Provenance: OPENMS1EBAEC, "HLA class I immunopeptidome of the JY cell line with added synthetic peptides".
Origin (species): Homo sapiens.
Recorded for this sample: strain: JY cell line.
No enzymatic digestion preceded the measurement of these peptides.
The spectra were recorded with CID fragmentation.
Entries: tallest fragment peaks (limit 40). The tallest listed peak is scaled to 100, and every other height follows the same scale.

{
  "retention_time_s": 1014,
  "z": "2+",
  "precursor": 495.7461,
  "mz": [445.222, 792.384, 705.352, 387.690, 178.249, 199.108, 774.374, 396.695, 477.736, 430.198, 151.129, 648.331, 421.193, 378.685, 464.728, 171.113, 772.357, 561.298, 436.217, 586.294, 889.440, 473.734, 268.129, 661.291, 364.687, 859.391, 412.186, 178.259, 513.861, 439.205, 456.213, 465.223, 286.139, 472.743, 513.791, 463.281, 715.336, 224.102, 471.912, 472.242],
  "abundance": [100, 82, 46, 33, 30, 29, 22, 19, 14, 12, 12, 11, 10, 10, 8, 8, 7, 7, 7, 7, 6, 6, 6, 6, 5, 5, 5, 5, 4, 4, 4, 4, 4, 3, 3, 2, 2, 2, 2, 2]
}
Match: TPSGSREGSL
Probability: 99%
Mods: none; Calculated mass: 989.4778 Da; Precursor error: -0.1 ppm; Bond coverage: 9 of 9; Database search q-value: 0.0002; From protein: F-box only protein 42 (FBXO42, Q6P3S6); Position in protein: 419-428; Neutral mass: 989.478 Da; Stretches of unproven order: none
Peaks accounted for: 561.298 [y5], 648.331 [y6], 705.352 [y7], 792.384 [y8], 396.695 [y8 2+], 889.440 [y9], 445.222 [y9 2+], 199.108 [b2], 286.139 [b3], 430.198 [b5], 586.294 [b6], 715.336 [b7], 772.357 [b8], 859.391 [b9], 774.374 [y8-H2O], 387.690 [y8-H2O 2+], 436.217 [y9-H2O 2+], 268.129 [b3-H2O], 412.186 [b5-H2O], 421.193 [b9-H2O 2+], 171.113 [a2]